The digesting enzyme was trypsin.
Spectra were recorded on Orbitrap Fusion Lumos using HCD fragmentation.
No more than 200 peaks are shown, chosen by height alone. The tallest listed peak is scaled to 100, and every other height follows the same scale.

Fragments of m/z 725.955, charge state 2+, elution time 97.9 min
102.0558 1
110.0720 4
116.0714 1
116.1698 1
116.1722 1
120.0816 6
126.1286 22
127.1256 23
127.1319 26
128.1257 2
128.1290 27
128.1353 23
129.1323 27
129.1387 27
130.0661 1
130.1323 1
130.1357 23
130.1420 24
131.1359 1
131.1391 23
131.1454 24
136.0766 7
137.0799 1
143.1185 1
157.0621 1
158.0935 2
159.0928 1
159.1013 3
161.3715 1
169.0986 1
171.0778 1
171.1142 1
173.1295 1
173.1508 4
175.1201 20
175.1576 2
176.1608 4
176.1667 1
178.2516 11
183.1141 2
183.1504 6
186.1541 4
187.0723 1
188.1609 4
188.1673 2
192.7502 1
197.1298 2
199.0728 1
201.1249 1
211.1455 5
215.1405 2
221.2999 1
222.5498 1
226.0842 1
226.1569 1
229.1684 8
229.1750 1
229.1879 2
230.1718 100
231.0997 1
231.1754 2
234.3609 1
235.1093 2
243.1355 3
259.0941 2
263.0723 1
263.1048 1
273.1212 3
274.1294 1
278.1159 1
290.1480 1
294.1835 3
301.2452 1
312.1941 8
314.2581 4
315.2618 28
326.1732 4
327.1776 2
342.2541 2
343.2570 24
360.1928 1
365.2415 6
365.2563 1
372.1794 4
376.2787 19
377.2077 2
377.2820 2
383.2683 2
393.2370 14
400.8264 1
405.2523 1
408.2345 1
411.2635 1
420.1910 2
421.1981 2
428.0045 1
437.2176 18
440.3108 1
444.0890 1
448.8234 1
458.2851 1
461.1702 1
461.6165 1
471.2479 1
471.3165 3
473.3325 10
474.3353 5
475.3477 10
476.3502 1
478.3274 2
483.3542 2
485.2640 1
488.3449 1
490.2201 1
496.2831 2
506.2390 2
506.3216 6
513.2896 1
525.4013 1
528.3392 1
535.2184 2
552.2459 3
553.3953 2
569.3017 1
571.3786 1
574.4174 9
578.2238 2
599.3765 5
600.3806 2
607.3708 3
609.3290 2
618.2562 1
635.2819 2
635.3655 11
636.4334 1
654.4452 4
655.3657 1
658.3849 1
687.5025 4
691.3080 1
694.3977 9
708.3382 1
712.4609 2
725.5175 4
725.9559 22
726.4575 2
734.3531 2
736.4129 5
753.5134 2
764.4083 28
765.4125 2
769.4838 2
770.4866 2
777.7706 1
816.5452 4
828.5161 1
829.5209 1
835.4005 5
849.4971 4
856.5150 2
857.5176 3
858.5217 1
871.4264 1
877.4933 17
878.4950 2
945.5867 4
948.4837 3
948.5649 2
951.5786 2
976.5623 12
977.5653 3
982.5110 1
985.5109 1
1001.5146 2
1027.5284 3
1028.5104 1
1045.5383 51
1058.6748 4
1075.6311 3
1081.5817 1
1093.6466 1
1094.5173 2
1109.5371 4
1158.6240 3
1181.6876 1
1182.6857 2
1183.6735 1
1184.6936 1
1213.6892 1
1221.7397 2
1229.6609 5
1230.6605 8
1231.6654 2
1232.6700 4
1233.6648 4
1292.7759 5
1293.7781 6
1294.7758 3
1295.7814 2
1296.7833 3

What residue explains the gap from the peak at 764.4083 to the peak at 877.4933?
Here the gap is 113.0850, a match for leucine or isoleucine (L/I) with its residue mass of 113.0841.

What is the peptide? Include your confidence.
[+229.1629]-YLEEIVVK[+229.1629] 99%

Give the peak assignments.
m/z 102.0558: immonium E
m/z 126.1286: reporter ion
m/z 127.1256: reporter ion
m/z 127.1319: reporter ion
m/z 128.1257: reporter ion
m/z 128.1290: reporter ion
m/z 128.1353: reporter ion
m/z 129.1323: reporter ion
m/z 129.1387: reporter ion
m/z 130.1323: reporter ion
m/z 130.1357: reporter ion
m/z 130.1420: reporter ion
m/z 131.1359: reporter ion
m/z 131.1391: reporter ion
m/z 131.1454: reporter ion
m/z 136.0766: immonium Y
m/z 137.0799: immonium Y iso1
m/z 230.1718: whole tag
m/z 231.1754: whole tag iso1
m/z 365.2415: a1
m/z 372.1794: internal LEE
m/z 376.2787: y1
m/z 377.2820: y1 iso1
m/z 393.2370: b1
m/z 471.2479: internal EEIV
m/z 475.3477: y2
m/z 476.3502: y2 iso1
m/z 478.3274: a2
m/z 485.2640: internal LEEI
m/z 506.3216: b2
m/z 574.4174: y3
m/z 607.3708: a3
m/z 635.3655: b3
m/z 687.5025: y4
m/z 725.9559: p++
m/z 726.4575: p++ iso1
m/z 736.4129: a4
m/z 764.4083: b4
m/z 765.4125: b4 iso1
m/z 816.5452: y5
m/z 849.4971: a5
m/z 877.4933: b5
m/z 878.4950: b5 iso1
m/z 945.5867: y6
m/z 948.5649: a6
m/z 976.5623: b6
m/z 977.5653: b6 iso1
m/z 1058.6748: y7
m/z 1075.6311: b7
Likely also present: [+229.1629]-IPLTVM[+15.9949]DFDR (2+, m/z 726.40): y1 175.1201, y2 290.1480, y3 437.2176, b2 440.3108, y4 552.2459, b3 553.3953, b4 654.4452, b5 753.5134, y9 1109.5371